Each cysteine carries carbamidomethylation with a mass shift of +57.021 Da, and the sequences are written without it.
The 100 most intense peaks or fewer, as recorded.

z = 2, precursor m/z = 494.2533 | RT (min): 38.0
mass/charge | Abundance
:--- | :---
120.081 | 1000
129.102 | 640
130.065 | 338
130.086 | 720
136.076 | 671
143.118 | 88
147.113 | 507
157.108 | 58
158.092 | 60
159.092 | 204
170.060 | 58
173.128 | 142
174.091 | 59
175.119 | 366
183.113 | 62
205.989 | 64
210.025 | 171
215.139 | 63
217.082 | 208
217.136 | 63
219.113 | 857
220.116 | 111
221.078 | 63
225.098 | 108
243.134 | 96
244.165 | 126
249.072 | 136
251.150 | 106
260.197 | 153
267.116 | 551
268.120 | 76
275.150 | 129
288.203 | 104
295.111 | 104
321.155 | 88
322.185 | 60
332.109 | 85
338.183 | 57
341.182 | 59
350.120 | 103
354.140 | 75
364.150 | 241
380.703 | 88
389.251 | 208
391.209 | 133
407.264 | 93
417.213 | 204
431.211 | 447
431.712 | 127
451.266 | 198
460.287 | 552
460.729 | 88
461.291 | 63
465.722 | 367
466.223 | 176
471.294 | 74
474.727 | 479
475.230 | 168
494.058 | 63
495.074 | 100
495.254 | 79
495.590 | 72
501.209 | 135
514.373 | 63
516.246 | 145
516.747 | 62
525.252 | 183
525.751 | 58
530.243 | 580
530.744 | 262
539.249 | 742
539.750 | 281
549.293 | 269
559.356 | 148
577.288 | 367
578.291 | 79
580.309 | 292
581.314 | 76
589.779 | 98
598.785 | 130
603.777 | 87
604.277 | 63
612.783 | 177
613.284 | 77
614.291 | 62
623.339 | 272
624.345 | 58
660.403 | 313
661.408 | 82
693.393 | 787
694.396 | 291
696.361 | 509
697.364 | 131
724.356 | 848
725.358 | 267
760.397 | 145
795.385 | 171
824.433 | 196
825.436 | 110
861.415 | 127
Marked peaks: 136.076: Y immonium, 157.108: y1-H2O, 158.092: y1-NH3, 175.119: y1, 267.116: a2, 268.120: a2 M+1, 295.111: b2, 321.155: y2-NH3, 338.183: y2, 451.266: y3, 580.309: y4, 581.314: y4 M+1, 693.393: y5, 694.396: y5 M+1, 824.433: y6, 825.436: y6 M+1
Rank 1: YMLELYR
Reliability: 0.99
Mods: none
Elemental formula: C46H70N10O12S
Calculated monoisotopic mass: 986.4895 Da
Precursor error: +2.5 ppm
Backbone bonds with an ion: 6 of 6
Protein: Bone morphogenetic protein 15 (BMP15, O95972)

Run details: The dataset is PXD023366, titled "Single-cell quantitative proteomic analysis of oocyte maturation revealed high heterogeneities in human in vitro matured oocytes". Material from Homo sapiens was analysed. Single oocytes lysed in RapiGest, reduced with DTT, alkylated with iodoacetamide, digested with trypsin, desalted on StageTips; label-free LC-MS/MS on a Q Exactive HF. The protease here was trypsin. Fragmentation: HCD; instrument: Q Exactive HF.